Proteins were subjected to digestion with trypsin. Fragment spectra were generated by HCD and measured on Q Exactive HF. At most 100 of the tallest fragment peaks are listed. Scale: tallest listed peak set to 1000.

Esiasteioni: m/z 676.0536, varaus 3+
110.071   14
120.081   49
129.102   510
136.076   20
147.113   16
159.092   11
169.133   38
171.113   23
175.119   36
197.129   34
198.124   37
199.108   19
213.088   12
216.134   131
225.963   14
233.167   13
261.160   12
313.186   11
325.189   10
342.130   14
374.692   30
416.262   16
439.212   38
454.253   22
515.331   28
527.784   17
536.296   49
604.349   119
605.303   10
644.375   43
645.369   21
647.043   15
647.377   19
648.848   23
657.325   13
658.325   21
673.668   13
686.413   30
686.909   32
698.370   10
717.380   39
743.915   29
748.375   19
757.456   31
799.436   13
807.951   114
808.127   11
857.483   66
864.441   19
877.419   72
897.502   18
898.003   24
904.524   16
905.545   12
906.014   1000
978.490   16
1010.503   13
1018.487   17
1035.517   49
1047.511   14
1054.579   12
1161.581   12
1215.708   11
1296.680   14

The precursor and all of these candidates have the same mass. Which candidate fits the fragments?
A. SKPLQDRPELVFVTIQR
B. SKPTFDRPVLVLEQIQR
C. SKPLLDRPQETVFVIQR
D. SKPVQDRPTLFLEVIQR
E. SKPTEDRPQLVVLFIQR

Answer: D

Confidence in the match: 99%
Peak identities: {"y15 2+": 906.014, "b2": 216.134, "y13 2+": 807.951, "y14 2+": 857.483, "imm(F)": 120.081, "y5": 644.375, "int. PV-CO": 169.133, "b2-H2O": 198.124, "y1": 175.119, "int. PV": 197.129, "y11 2+ isotope": 686.909, "y6": 757.456, "y11 2+": 686.413, "y12 2+": 743.915, "y4": 515.331, "y15-NH3 2+ isotope": 898.003, "y16 3+ isotope": 647.377, "b2-NH3": 199.108, "y15-NH3 2+": 897.502, "y3": 416.262, "y7": 904.524, "y16 3+": 647.043, "y13-NH3 2+": 799.436, "int. LF-CO": 233.167, "int. LF": 261.160, "y10": 1215.708, "b3": 313.186, "int. PVQ": 325.189}